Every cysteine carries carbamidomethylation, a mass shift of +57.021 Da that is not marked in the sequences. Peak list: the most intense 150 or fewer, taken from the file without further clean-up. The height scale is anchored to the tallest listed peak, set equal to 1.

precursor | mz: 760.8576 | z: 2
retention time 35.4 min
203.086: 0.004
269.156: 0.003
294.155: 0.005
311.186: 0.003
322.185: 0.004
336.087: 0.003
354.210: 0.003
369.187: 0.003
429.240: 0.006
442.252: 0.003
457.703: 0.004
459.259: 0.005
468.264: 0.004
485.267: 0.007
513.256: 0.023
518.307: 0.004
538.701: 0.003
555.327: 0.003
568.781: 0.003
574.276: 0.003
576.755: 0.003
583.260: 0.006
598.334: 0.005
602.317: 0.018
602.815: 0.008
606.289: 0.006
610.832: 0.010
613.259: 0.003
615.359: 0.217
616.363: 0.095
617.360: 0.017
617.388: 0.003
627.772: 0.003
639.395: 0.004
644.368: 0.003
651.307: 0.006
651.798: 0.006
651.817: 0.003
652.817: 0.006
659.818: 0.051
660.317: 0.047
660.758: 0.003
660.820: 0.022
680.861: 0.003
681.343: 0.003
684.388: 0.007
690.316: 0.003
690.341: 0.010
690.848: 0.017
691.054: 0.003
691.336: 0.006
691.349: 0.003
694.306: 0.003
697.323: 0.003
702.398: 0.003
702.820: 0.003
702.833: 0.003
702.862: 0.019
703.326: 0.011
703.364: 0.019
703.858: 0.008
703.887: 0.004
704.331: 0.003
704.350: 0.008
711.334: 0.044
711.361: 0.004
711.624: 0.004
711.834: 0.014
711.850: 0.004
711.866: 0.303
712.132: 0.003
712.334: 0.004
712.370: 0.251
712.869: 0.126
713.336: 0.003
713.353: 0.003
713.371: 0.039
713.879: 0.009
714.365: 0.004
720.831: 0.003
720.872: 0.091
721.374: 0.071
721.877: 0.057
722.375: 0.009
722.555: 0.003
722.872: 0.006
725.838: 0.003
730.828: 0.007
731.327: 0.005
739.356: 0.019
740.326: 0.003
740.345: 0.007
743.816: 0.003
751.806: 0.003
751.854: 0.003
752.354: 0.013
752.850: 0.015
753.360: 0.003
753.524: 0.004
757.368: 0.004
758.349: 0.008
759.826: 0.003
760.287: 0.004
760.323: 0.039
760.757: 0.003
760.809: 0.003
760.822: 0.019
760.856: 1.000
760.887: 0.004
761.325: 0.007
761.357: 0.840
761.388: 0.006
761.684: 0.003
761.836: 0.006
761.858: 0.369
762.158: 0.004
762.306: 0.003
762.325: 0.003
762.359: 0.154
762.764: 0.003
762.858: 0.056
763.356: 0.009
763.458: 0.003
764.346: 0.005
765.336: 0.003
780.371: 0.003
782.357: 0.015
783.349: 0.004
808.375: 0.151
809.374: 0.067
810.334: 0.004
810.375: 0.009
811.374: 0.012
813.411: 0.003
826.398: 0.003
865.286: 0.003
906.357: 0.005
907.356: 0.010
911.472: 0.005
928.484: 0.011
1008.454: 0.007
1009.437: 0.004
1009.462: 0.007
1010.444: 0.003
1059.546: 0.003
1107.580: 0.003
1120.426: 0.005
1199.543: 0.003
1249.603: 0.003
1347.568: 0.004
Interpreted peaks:
322.185  y_2
518.307  y_4
615.359  y_5
782.357  y_6
1008.454  y_8
659.818  y_11^2
203.086  b_2
513.256  b_5
739.356  b_7
906.357  b_8
598.334  y_5-NH3
684.388  y_6-H3PO4
764.346  y_6-H2O
765.336  y_6-NH3
574.276  y_9-NH3^2
610.832  y_11-H3PO4^2
651.307  y_11-NH3^2
808.375  b_8-H3PO4
485.267  a_5
711.361  a_7
711.866  precursor-H3PO4^2
751.854  precursor-H2O^2
760.856  precursor^2
616.363  y_5 13C
660.317  y_11^2 13C
660.820  y_11^2 13C2
712.370  precursor-H3PO4^2 13C
712.869  precursor-H3PO4^2 13C2
713.371  precursor-H3PO4^2 13C3
761.357  precursor^2 13C
809.374  b_8-H3PO4 13C
810.375  b_8-H3PO4 13C2
1009.462  y_8 13C
Suggested sequence: AMPGRPES(+79.97)PPVFR (near certain, 99%)
Modified residues: phosphorylation on S8; Monoisotopic mass: 1519.7007 Da; Precursor error: -0.0 ppm; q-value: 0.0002; Protein match: KN motif and ankyrin repeat domain-containing protein 2 (KANK2, Q63ZY3); Taxon: Homo sapiens

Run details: The sample derives from Homo sapiens. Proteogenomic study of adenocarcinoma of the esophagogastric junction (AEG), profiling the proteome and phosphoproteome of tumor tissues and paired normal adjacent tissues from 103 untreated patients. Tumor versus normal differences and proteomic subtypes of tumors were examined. Proteolytic enzyme: trypsin. Instrument of acquisition: autoflex.